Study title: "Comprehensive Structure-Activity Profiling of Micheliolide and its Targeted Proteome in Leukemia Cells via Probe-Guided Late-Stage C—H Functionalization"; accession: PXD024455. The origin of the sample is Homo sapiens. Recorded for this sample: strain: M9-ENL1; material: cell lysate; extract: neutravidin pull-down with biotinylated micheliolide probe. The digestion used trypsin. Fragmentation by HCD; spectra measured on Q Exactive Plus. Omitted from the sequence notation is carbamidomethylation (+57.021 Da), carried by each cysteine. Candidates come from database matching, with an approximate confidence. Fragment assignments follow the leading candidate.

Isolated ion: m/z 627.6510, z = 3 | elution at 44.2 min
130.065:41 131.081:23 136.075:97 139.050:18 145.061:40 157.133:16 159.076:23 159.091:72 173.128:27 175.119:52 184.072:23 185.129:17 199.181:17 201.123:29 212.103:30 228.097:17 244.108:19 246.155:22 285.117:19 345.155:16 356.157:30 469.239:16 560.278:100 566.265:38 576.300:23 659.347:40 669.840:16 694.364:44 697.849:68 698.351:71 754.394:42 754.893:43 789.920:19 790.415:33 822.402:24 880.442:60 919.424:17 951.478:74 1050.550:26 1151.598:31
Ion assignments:
131.081	int. GT-CO
136.075	imm. Y
145.061	b2+
157.133	int. AL-CO
159.076	int. GT
159.091	imm. W
173.128	int. TV-CO
175.119	y1+
184.072	b3-H2O+
185.129	int. AL
201.123	int. TV
244.108	int. GW
285.117	b4-H2O+
345.155	int. GWT
356.157	b5-H2O+
469.239	b6-H2O+
566.265	y4+
576.300	y9++
694.364	y5+
697.849	y11++
698.351	y11++ M+1
754.394	y12++
754.893	y12++ M+1
789.920	y13++
790.415	y13++ M+1
880.442	y6+
951.478	y7+
1050.550	y8+
1151.598	y9+
ID: GSGTALGWTVAWKNNYR
Posterior probability: 99%
Modified residues: none
Chemical formula: C85H125N25O24
Calculated mass: 1879.9329 Da
Mass error: -0.9 ppm
Matched intensity: 76%
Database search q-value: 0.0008
Taxon: Streptomyces avidinii
Neutral mass: 1879.931 Da
Peptide ends: one end was not made by the enzyme